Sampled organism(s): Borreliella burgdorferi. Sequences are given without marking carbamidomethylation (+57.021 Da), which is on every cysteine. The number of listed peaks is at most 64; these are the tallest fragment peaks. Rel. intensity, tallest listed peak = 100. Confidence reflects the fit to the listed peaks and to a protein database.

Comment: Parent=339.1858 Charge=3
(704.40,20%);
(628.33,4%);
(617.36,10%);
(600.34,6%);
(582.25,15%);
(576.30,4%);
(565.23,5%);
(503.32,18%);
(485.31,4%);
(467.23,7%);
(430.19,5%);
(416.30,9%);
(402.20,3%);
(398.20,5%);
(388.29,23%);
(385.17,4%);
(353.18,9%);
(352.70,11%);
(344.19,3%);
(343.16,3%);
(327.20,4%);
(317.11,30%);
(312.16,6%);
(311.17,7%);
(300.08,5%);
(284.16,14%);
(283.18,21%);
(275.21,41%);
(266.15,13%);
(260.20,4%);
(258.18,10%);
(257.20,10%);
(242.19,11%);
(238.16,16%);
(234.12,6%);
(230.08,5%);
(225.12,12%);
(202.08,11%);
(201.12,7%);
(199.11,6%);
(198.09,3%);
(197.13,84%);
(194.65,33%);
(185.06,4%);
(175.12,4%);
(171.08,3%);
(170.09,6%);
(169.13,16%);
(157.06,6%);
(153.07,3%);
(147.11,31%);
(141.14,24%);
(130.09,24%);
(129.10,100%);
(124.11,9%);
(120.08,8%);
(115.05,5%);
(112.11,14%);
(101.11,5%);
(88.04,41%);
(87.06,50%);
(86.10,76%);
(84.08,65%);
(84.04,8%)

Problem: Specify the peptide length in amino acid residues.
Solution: Its length is 8 residues.

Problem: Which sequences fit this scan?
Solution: (ac)-LNENDLKK
Chance of being right: 99%
Competing matches: nothing close

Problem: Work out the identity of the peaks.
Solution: immonium E-H2O at 84.04; immonium K-NH3 at 84.08; immonium L/I at 86.10; immonium N at 87.06; immonium D at 88.04; immonium K at 101.11; y_1-H2O at 129.10; y_1-NH3 at 130.09; y_1 at 147.11; y_3++ at 194.65; y_2-H2O at 257.20; y_2-NH3 at 258.18; y_2 at 275.21; internal NDL at 343.16; y_3 at 388.29; y_4-H2O at 485.31; y_4 at 503.32; y_5-NH3 at 600.34; y_5 at 617.36

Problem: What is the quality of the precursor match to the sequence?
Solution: Theory gives m/z 339.1855; the error is then +1.0 ppm.

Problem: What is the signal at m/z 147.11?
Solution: The identity of the m/z 147.11 peak is y_1: the last residue (K), charge 1+.

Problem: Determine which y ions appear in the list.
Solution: y1, y2, y3, y4 and y5.